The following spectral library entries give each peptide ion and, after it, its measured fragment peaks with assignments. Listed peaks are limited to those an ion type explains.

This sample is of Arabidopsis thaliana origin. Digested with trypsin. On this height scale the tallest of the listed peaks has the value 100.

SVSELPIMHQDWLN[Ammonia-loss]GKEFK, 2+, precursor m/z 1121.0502
1725.840: 100% (y14), 1707.827: 9% (y14-H2O), 1536.736: 8% (b13), 1515.701: 23% (y12),
1384.659: 39% (y11), 1247.599: 22% (y10), 1237.572: 22% (b11), 1112.047: 11% (prec-H2O++),
1027.998: 10% (y17++), 1004.524: 21% (y8), 994.501: 15% (b9), 974.462: 12% (b17++),
920.470: 15% (y15++ iso1), 919.970: 8% (y15++), 911.453: 12% (y15-NH3++), 863.424: 48% (y14++),
818.428: 14% (y7), 722.327: 11% (internal PIMHQD), 705.354: 18% (y6), 613.317: 11% (b6),
608.339: 14% (y5), 516.266: 20% (b5), 498.254: 19% (b5-H2O), 488.272: 18% (a5),
423.223: 9% (y3), 403.181: 57% (b4), 385.171: 56% (b4-H2O), 330.165: 26% (internal SEL),
312.152: 9% (internal SEL-H2O), 294.181: 26% (y2), 274.140: 15% (b3), 256.129: 16% (b3-H2O),
217.081: 43% (internal SE), 211.143: 11% (internal LP), 187.107: 41% (b2), 159.112: 46% (a2)
Posterior probability: 0.90

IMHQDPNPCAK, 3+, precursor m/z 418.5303
722.326: 12% (b6), 629.308: 31% (y6), 625.277: 96% (b5), 607.264: 19% (b5-H2O),
532.255: 28% (y5), 512.192: 54% (internal MHQD), 510.248: 20% (b4), 505.226: 14% (y9++),
400.201: 29% (y4-H2O), 382.192: 35% (b3), 381.152: 72% (internal HQD), 321.158: 44% (y3),
315.155: 16% (y6++), 313.141: 23% (b5++), 272.106: 37% (internal PCA), 218.150: 42% (y2),
217.137: 18% (a2), 209.610: 40% (y4++), 147.113: 58% (y1), 130.086: 37% (y1-NH3),
129.102: 100% (y1-H2O), 110.072: 59% (Imm-H), 87.056: 26% (Imm-N)
Posterior probability: 0.99

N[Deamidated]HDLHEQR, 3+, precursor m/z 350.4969
569.277: 11% (y4), 467.727: 8% (y7++), 464.177: 4% (b4-NH3), 463.192: 5% (b4-H2O),
432.219: 50% (y3), 414.209: 8% (y3-H2O), 399.198: 18% (y6++), 368.119: 14% (b3),
366.177: 6% (internal HDL), 344.821: 24% (prec-NH3+++), 344.492: 11% (prec-H2O+++), 341.684: 13% (y5++),
312.153: 19% (y7+++), 309.635: 3% (b5++), 303.176: 38% (y2), 285.142: 38% (y4++),
253.092: 14% (b2), 251.151: 5% (internal LH), 236.065: 8% (b2-NH3), 235.082: 11% (b2-H2O),
225.097: 15% (a2), 223.155: 4% (internal LH-CO), 175.119: 20% (y1), 158.092: 4% (y1-NH3),
112.087: 9% (Imm-R-NH3), 110.071: 100% (Imm-H), 102.055: 9% (Imm-E), 101.071: 3% (Imm-Q),
86.097: 30% (Imm-L/I), 84.045: 5% (Imm-E-H2O)
Posterior probability: 0.99

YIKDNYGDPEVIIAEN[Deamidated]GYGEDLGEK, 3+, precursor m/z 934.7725
1508.682: 18% (y14), 1407.686: 35% (b12), 1395.642: 48% (y13), 1294.595: 60% (b11),
1282.541: 96% (y12), 1264.535: 15% (y12-H2O), 1211.503: 73% (y11), 1195.522: 37% (b10),
1193.500: 33% (y11-H2O), 1082.458: 100% (y10), 969.425: 54% (b8), 967.429: 53% (y9),
910.409: 30% (y8), 747.350: 54% (y7), 690.344: 11% (y6), 647.805: 29% (b11++),
598.269: 24% (b10++), 561.289: 20% (y5), 446.261: 32% (y4), 333.176: 13% (y3),
326.171: 32% (internal PEV), 249.159: 21% (a2), 227.102: 30% (internal PE), 199.107: 10% (internal PE-CO)
Posterior probability: 0.99